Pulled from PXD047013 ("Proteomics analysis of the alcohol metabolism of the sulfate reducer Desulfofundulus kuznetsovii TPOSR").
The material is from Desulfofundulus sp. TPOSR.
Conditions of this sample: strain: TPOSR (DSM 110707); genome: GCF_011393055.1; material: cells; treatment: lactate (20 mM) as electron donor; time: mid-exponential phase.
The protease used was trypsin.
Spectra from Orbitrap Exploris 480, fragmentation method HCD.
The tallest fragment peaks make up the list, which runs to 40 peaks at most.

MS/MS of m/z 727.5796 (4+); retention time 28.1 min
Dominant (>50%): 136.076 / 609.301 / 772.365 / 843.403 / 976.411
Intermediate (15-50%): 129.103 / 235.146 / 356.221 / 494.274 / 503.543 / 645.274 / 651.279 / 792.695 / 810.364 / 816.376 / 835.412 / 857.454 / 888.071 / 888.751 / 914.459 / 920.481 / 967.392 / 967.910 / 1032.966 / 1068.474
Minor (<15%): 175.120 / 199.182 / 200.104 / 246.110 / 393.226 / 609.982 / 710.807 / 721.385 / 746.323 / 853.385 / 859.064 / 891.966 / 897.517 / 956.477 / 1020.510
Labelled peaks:
imm. Y	136.076
y1	175.120
internal QA	200.104
b3	246.110
y3	393.226
y4	494.274
y5	609.301
y13-17^2	710.807
y14-17^2	746.323
y6	772.365
y24^3	792.695
y25^3	816.376
y7	843.403
y26^3	859.064
y27^3	888.071
b22^2	976.411
b24^2	1068.474
Assignment: SGTSQAGAQAASSHTGALAGSDLAYDTAFR + a calcium ion in place of two protons (+37.947 Da) (site open)
Estimated probability: 40%
Runners-up: another sequence or form - 60%